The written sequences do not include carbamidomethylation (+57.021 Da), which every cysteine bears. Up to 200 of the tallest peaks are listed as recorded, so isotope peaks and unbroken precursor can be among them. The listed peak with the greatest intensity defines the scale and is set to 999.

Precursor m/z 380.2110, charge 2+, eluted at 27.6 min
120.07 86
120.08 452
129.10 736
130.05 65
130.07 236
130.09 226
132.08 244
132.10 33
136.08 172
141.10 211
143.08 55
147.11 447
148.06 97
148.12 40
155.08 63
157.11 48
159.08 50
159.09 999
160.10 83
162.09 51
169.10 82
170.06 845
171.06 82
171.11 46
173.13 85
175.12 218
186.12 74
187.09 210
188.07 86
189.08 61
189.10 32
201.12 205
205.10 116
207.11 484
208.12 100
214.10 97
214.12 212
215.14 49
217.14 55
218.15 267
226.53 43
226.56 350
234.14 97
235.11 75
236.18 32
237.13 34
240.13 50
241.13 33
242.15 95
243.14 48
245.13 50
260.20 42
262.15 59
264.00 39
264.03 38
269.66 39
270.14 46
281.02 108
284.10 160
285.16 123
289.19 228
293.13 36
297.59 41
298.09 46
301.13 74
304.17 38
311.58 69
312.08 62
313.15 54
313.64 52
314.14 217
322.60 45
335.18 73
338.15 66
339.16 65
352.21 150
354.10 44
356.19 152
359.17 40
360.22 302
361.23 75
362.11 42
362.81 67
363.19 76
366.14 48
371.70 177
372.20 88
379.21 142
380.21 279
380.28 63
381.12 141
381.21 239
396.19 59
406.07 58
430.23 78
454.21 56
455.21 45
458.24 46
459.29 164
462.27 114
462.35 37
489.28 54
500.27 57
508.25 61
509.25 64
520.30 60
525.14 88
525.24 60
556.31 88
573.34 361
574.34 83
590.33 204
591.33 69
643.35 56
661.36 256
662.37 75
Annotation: 147.11: y1 +K | 218.15: y2 +A | 289.19: y3 +A | 360.22: y4 +A | 459.29: y5 +V | 573.34: y6 +N | 301.13: b2 +WN | 129.10: y1-H2O | 130.09: y1-NH3 | 201.12: y2-NH3 | 556.31: y6-NH3 | 284.10: b2-NH3 | 454.21: b4-NH3 | 525.24: b5-NH3 | 371.70: parent-NH3 2+ | 214.12: internal AAA | 242.15: internal VAA | 285.16: internal NVA | 356.19: internal NVAA | 159.09: W immonium | 148.12: y1 isotope | 160.10: W immonium isotope | 361.23: y4 isotope | 372.20: parent-NH3 2+ isotope | 574.34: y6 isotope
Assignment: WNVAAAK (99%)
Share of listed intensity explained: 37% | Measured neutral mass: 758.407 Da | Termini: one end was not made by the enzyme | Order not fixed by the main ion series: none

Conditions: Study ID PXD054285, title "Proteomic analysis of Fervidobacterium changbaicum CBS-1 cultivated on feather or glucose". Source species: Fervidobacterium changbaicum. Sample details: strain: CBS-1; genome: CP026721. The peptides result from digestion with trypsin. Recorded on Orbitrap Exploris 480.